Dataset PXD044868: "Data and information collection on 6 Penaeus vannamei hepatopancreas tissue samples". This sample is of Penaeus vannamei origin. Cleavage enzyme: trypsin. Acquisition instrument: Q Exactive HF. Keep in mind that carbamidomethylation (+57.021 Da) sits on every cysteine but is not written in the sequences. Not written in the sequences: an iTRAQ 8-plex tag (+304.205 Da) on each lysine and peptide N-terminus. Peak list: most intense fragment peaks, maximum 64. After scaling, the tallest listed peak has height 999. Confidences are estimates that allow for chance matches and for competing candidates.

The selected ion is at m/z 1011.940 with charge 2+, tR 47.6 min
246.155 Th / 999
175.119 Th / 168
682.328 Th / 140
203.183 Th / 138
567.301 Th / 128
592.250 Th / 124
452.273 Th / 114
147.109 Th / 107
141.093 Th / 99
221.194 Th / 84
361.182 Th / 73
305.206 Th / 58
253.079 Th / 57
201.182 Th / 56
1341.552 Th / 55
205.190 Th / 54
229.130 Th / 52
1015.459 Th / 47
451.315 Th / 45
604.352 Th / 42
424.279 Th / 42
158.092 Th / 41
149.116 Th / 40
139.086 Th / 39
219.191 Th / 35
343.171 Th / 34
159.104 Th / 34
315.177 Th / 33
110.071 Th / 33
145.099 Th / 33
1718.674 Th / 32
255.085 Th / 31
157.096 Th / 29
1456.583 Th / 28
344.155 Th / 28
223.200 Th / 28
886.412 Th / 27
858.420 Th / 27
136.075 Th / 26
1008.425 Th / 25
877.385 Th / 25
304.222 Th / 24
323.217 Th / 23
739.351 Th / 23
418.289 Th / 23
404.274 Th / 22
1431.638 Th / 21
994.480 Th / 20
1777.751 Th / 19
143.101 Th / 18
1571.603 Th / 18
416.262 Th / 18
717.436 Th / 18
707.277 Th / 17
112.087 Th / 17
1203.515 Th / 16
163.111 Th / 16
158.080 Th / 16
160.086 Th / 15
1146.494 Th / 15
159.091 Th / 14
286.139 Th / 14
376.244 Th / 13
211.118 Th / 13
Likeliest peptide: FDN(deam)GFEMGLDCAN(deam)AR
Posterior probability: 0.99
Molecular formula: C78[13C]7H127N22[15N]O30S2; Monoisotopic mass: 2021.8766 Da; Explained intensity: 62%; Bonds covered: 13 of 14; Protein: Lipocalin/cytosolic fatty-acid binding domain-containing protein (C7M84_008704, A0A3R7QN91); Residues the ladder does not order: C11-A12
Explained peaks:
112.087,imm R-NH3
158.092,y1-NH3+
175.119,y1+
229.130,y2-NH3+
246.155,y2+
286.139,int GLD
343.171,y3-H2O+
344.155,y3-NH3+
361.182,y3+
424.279,a1+
452.273,b1+
567.301,b2+
592.250,y5+
682.328,b3+
707.277,y6+
739.351,b4+
877.385,y8+
886.412,b5+
1008.425,y9+
1015.459,b6+
1146.494,b7+
1203.515,b8+
1341.552,y12+
1431.638,b10+
1456.583,y13+
1571.603,y14+
1777.751,b13+